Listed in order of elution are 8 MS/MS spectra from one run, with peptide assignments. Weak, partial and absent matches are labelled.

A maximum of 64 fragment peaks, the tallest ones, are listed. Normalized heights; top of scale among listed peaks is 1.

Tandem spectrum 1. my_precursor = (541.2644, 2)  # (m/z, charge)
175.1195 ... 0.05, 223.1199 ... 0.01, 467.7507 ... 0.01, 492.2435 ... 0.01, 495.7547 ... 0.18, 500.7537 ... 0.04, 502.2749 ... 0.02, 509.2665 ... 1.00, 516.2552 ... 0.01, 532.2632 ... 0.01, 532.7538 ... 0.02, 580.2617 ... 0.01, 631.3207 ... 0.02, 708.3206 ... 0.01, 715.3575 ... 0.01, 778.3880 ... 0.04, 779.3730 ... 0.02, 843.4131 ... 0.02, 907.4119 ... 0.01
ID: M[+15.9949]RFEQAQR
Estimated confidence: probable
Chemical formula: C44H72N16O14S
Backbone bonds with an ion: 6 of 7
Order taken from the database: A6-Q7
Ion assignments: 509.2665 (prec-CH4SO++) | 175.1195 (y1+) | 778.3880 (y6+) | 843.4131 (b7-CH4SO+) | 532.7538 (prec-NH3++) | 502.2749 (y4+) | 631.3207 (y5+) | 907.4119 (b7+) | 580.2617 (b4+) | 708.3206 (b5+) | 467.7507 (y7++) | 715.3575 (b6-CH4SO+) | 532.2632 (prec-H2O++)

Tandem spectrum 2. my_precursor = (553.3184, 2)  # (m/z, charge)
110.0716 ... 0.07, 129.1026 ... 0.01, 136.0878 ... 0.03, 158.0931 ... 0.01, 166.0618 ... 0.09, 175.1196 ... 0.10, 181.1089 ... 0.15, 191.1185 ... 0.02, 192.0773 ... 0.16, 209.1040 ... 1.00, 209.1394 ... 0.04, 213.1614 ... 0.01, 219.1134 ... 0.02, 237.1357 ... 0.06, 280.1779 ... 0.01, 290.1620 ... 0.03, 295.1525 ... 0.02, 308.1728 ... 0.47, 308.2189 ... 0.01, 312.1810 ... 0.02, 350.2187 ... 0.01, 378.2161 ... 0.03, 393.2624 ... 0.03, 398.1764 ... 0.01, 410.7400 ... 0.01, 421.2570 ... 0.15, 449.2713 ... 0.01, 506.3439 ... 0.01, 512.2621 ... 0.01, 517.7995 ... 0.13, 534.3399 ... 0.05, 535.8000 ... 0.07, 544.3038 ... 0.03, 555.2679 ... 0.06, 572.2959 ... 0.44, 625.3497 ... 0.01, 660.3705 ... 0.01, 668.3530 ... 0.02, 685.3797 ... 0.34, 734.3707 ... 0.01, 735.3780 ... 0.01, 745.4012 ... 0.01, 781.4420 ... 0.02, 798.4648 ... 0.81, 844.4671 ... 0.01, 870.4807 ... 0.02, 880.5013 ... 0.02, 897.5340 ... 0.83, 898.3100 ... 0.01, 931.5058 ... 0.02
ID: AHVILPYHR
Estimated confidence: confident
Chemical formula: C52H80N16O11
Backbone bonds with an ion: 7 of 8
Order taken from the database: P6-Y7
Ion assignments: 209.1040 (b2+) | 897.5340 (y7+) | 798.4648 (y6+) | 308.1728 (b3+) | 572.2959 (y4+) | 685.3797 (y5+) | 181.1089 (a2+) | 421.2570 (b4+) | 517.7995 (y8++) | 175.1196 (y1+) | 110.0716 (imm(H)) | 555.2679 (y4-NH3+) | 237.1357 (internal HV) | 534.3399 (b5+) | 209.1394 (internal HV-CO) | 290.1620 (b3-H2O+) | 393.2624 (a4+) | 880.5013 (y7-NH3+) | 781.4420 (y6-NH3+) | 668.3530 (y5-NH3+) | 295.1525 (y2-NH3+) | 312.1810 (y2+) | 280.1779 (a3+) | 350.2187 (internal HVI) | 158.0931 (y1-NH3+) | 213.1614 (internal VI) | 506.3439 (a5+) | 449.2713 (y7++)

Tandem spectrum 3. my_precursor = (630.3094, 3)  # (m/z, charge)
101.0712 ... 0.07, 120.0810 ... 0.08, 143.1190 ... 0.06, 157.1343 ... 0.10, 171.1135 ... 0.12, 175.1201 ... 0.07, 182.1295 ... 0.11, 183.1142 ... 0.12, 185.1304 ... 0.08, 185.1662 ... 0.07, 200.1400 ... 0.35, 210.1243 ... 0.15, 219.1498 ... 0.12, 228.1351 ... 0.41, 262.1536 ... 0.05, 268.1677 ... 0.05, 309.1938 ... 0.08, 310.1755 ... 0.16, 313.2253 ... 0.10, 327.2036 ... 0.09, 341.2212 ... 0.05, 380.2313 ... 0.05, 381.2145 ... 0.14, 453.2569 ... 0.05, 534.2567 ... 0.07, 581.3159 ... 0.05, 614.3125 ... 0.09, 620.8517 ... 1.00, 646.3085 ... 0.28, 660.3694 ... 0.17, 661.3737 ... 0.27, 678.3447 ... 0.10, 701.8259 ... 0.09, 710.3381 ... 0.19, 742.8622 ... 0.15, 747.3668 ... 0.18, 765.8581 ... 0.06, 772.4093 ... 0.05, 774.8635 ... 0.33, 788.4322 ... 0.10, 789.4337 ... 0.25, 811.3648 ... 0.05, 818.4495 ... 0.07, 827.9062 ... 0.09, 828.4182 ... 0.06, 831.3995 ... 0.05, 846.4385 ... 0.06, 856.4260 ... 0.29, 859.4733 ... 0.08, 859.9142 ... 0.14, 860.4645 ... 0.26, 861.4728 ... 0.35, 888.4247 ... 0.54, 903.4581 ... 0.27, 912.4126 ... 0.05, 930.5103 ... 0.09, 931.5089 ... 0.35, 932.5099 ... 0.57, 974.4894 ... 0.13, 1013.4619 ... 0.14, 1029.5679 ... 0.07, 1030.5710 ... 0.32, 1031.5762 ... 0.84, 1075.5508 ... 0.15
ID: IGGLEQGQEELAGRM[+15.9949]ER
Estimated confidence: probable
Chemical formula: C76H129N25O29S
Backbone bonds with an ion: 7 of 16
Order taken from the database: G7-E16
Ion assignments: 888.4247 (y16++) | 228.1351 (b3+) | 200.1400 (a3+) | 774.8635 (y13++) | 856.4260 (y16-CH4SO++) | 646.3085 (y11++) | 710.3381 (y12++) | 742.8622 (y13-CH4SO++) | 210.1243 (b3-H2O+) | 859.9142 (y15++) | 171.1135 (b2+) | 678.3447 (y12-CH4SO++) | 313.2253 (a4+) | 701.8259 (y12-NH3++) | 614.3125 (y11-CH4SO++) | 101.0712 (imm(Q)) | 175.1201 (y1+) | 143.1190 (a2+) | 765.8581 (y13-H2O++) | 341.2212 (b4+) | 831.3995 (y14++)

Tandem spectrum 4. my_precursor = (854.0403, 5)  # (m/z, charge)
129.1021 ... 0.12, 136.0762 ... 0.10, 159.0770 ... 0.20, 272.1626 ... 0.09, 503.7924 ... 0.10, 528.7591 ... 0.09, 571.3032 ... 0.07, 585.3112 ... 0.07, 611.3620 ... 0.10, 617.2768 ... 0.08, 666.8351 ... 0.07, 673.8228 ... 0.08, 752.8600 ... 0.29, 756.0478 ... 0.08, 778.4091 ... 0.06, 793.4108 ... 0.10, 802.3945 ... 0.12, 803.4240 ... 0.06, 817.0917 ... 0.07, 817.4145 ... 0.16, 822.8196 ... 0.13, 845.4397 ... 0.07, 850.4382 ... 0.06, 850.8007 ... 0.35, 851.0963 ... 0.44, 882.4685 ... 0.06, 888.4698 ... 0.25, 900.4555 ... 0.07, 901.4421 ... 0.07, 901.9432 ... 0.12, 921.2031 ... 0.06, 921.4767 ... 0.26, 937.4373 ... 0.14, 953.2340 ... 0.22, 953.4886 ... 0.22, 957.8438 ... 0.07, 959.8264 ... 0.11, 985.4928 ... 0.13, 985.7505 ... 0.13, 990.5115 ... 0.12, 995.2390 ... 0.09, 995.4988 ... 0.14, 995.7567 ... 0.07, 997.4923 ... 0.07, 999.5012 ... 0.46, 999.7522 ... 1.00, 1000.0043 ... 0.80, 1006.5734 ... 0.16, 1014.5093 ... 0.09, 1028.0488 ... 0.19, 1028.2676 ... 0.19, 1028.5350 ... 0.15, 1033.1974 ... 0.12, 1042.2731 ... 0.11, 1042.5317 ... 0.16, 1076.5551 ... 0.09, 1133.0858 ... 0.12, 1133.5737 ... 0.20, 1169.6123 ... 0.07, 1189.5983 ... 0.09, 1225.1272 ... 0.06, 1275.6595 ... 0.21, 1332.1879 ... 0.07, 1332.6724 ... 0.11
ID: TGLGEQQARDLGYDVITAINATHDRTHYYPGHDNLLIK
Estimated confidence: probable
Chemical formula: C187H289N55O60
Backbone bonds with an ion: 13 of 37
Order taken from the database: T1-G2, G4-D10, G12-Y13, N20-H23, D24-Y29, P30-K38
Ion assignments: 752.8600 (b14++) | 921.4767 (y15++) | 888.4698 (y23+++) | 1275.6595 (y22++) | 159.0770 (b2+) | 1006.5734 (y9+) | 1133.0858 (y19++) | 1033.1974 (y27+++) | 802.3945 (b15++) | 129.1021 (y1-H2O+) | 959.8264 (y25+++) | 503.7924 (y9++) | 136.0762 (imm(Y)) | 793.4108 (y20+++) | 272.1626 (b3+) | 1189.5983 (y20++) | 528.7591 (b10++) | 585.3112 (b11++) | 1169.6123 (b11+) | 1332.1879 (y23++) | 817.0917 (y21+++) | 900.4555 (b17-H2O++) | 850.4382 (prec-H2O^5) | 1225.1272 (y21++)

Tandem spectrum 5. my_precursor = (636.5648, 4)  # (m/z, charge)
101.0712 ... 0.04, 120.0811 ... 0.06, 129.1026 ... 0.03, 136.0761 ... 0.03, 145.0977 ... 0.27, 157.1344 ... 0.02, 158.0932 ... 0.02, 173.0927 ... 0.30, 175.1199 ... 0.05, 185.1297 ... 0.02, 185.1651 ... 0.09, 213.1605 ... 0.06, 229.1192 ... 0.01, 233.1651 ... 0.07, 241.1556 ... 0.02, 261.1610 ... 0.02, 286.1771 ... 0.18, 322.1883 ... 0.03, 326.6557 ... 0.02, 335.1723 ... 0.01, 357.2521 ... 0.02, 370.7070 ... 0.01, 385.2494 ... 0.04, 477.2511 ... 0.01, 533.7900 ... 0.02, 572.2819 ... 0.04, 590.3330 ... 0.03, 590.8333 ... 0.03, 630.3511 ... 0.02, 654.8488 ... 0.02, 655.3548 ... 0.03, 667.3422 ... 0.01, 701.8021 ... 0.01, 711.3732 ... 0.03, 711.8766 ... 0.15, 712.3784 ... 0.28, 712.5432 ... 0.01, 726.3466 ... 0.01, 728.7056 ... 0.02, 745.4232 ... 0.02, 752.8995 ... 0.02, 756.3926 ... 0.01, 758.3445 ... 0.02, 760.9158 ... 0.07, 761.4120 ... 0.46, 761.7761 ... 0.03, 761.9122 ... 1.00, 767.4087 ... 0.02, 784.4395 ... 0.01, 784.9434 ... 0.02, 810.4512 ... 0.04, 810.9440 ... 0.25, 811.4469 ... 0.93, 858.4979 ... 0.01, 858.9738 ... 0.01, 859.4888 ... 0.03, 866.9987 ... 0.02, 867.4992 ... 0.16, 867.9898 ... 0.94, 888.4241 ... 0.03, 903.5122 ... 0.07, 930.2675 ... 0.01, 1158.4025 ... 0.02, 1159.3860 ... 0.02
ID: NAGSKNPVFLLDEIDKMSM[+15.9949]DFR
Estimated confidence: possible
Runners-up: NAGSKNPVFLLDEIDKM[+15.9949]SMDFR, possible
Ion assignments (first sequence): 120.0811 (imm(F)) | 175.1199 (y1+) | 572.2819 (b6+) | 322.1883 (y2+) | 888.4241 (y14++) | 158.0932 (a2+) | 758.3445 (y12++) | 326.6557 (b7-NH3++) | 335.1723 (b7++) | 726.3466 (y12-CH4SO++) | 701.8021 (y11++)

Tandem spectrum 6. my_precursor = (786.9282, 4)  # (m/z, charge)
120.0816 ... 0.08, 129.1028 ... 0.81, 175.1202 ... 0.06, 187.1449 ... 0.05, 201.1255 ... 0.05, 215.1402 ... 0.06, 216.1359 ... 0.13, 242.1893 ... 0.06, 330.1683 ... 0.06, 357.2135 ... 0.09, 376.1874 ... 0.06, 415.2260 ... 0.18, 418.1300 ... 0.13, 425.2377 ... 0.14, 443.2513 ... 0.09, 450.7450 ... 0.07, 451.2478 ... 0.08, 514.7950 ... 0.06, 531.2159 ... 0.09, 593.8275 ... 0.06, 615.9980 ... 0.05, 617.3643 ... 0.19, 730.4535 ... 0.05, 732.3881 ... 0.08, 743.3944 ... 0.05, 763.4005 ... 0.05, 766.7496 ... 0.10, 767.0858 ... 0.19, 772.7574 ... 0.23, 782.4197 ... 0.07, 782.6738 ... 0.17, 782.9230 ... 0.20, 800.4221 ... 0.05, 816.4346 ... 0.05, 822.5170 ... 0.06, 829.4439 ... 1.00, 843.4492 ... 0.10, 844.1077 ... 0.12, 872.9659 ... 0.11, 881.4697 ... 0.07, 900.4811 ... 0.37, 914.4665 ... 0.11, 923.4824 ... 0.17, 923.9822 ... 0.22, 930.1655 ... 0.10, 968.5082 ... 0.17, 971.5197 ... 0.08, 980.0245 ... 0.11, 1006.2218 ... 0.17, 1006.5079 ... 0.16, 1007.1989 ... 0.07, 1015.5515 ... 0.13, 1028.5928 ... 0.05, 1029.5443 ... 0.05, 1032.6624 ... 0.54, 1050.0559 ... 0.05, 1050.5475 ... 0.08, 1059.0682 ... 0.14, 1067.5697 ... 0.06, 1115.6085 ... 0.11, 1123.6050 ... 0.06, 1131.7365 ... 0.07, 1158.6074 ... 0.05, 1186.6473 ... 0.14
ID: KLDFLIQEMNREINTIASKAPDLEISR
Estimated confidence: confident
Chemical formula: C137H230N38O44S
Backbone bonds with an ion: 14 of 26
Order taken from the database: K1-L2, F4-L5, Q7-N14, L23-S26
Ion assignments: 829.4439 (y7+) | 900.4811 (y8+) | 772.7574 (b20+++) | 923.9822 (b15++ 13C) | 782.9230 (prec-NH3++++ 13C) | 617.3643 (b5+) | 415.2260 (y7++) | 968.5082 (y25+++) | 782.6738 (prec-NH3++++) | 923.4824 (b15++) | 1059.0682 (b18++) | 1186.6473 (y11+) | 1015.5515 (b17++) | 216.1359 (internal SK) | 914.4665 (b15-H2O++) | 872.9659 (b14++) | 1115.6085 (y10+) | 980.0245 (b16++) | 843.4492 (b22+++) | 930.1655 (y24+++) | 443.2513 (internal LEIS) | 357.2135 (b3+) | 1050.5475 (b18-NH3++) | 120.0816 (imm(F)) | 971.5197 (b16-NH3++) | 732.3881 (y6+) | 451.2478 (y8++ 13C) | 782.4197 (prec-H2O++++) | 450.7450 (y8++) | 514.7950 (y9++) | 215.1402 (internal TI) | 175.1202 (y1+) | 330.1683 (internal EIS) | 376.1874 (internal LDF) | 593.8275 (y11++) | 242.1893 (b2+) | 187.1449 (internal TI-CO) | 730.4535 (b6+) | 1028.5928 (y9+) | 615.9980 (b15+++) | 1050.0559 (b18-H2O++) | 201.1255 (internal IS)

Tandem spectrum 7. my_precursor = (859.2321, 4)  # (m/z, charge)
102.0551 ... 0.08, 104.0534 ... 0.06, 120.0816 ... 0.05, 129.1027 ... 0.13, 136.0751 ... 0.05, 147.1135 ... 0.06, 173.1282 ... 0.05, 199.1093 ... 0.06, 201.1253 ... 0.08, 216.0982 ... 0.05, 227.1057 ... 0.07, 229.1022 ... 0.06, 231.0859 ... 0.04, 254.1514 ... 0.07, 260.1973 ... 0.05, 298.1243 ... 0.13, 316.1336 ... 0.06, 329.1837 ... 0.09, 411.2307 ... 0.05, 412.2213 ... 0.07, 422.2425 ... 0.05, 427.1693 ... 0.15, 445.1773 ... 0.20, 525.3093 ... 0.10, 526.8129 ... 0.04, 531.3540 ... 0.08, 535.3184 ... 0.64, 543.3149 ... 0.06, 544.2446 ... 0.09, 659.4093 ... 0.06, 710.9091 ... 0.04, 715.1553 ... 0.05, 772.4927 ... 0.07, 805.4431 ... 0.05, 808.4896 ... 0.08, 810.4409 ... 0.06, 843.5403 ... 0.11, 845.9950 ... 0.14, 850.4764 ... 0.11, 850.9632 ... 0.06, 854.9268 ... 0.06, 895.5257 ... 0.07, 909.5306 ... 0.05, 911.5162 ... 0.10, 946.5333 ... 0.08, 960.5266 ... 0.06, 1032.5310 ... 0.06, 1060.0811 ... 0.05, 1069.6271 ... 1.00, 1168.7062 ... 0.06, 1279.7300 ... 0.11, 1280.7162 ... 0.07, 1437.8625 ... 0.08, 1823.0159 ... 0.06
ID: ISGALTPVLKELGASPVGMPMSEVPEALQTGIIK
Estimated confidence: probable
Chemical formula: C153H261N37O47S2
Backbone bonds with an ion: 14 of 33
Order taken from the database: I1-S2, G3-A4, L5-T6, P7-S15, P16-G18, P20-E23, P25-E26, T30-I32
Ion assignments: 1069.6271 (y10+) | 535.3184 (y10++) | 445.1773 (internal PMSE) | 845.9950 (b18++) | 129.1027 (y1-H2O+) | 298.1243 (internal PMS-H2O) | 1279.7300 (y12-H2O+) | 843.5403 (y8+) | 525.3093 (b6-H2O+) | 911.5162 (b19++) | 544.2446 (internal PMSEV) | 329.1837 (b4+) | 531.3540 (y5+) | 102.0551 (imm(E)) | 808.4896 (b17-H2O++) | 1437.8625 (b15+) | 201.1253 (b2+) | 1280.7162 (y12-NH3+) | 254.1514 (internal PVG) | 772.4927 (y7+) | 227.1057 (internal PE) | 543.3149 (b6+) | 199.1093 (internal TP) | 316.1336 (internal PMS) | 229.1022 (internal MP) | 104.0534 (imm(M)) | 659.4093 (y6+) | 1168.7062 (y11+) | 147.1135 (y1+) | 173.1282 (a2+) | 1060.0811 (b22-H2O++) | 216.0982 (internal SGA) | 260.1973 (y2+) | 710.9091 (b15-NH3++) | 526.8129 (y10-NH3++)

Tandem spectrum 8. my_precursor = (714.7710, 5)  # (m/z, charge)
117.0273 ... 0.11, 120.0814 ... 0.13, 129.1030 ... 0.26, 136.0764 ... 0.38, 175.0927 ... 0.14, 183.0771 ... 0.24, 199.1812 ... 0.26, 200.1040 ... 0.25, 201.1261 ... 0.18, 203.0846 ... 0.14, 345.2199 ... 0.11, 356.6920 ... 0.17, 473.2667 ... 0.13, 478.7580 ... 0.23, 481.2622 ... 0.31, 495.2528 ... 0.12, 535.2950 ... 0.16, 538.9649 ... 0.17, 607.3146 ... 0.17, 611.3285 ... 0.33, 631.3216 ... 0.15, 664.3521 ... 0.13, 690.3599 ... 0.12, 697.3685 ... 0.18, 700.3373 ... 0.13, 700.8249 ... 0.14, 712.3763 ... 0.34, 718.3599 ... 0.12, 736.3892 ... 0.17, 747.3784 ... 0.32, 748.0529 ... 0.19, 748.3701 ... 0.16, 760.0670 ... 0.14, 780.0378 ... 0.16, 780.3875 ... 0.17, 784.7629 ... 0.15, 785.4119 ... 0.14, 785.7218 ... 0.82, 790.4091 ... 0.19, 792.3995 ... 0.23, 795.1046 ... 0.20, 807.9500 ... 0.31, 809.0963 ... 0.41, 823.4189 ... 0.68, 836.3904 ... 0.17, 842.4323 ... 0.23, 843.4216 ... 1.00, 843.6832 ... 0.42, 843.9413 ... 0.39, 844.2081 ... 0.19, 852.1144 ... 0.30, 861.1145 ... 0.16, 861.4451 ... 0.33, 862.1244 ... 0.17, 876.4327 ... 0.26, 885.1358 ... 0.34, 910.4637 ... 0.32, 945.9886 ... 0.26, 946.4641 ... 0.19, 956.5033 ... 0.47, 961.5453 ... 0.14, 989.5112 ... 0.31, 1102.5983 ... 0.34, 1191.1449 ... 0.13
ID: AQGM[+15.9949]LKGSSLLIDSYVAHVGDDINLIMTHELGR
Estimated confidence: confident
Chemical formula: C154H253N43O50S2
Backbone bonds with an ion: 16 of 32
Order taken from the database: A1-Q2, G3-S9, Y15-V16, H18-V19, G20-N24, H29-E30, L31-R33
Ion assignments: 843.4216 (y7+) | 785.7218 (y21+++) | 823.4189 (y22+++) | 956.5033 (y8+) | 136.0764 (imm(Y)) | 712.3763 (y6+) | 1102.5983 (b11+) | 861.4451 (y23+++ 13C) | 611.3285 (y5+) | 910.4637 (y16++) | 747.3784 (y20+++) | 989.5112 (b10+) | 945.9886 (y17++) | 876.4327 (b9+) | 200.1040 (b2+) | 183.0771 (b2-NH3+) | 792.3995 (y14++) | 478.7580 (y8++) | 201.1261 (internal SL) | 697.3685 (y12-H2O++) | 356.6920 (y6++) | 607.3146 (y16+++) | 535.2950 (y9++) | 861.1145 (y23+++) | 718.3599 (y19+++) | 495.2528 (b10++) | 345.2199 (y3+)

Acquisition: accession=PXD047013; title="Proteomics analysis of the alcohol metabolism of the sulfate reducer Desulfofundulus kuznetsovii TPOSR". Sampled organism(s): Desulfofundulus sp. TPOSR. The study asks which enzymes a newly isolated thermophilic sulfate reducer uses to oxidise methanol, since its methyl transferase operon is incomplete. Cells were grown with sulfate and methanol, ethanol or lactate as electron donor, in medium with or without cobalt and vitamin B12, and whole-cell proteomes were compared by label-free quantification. The enzyme used for digestion was trypsin. Setup: Orbitrap Exploris 480, HCD.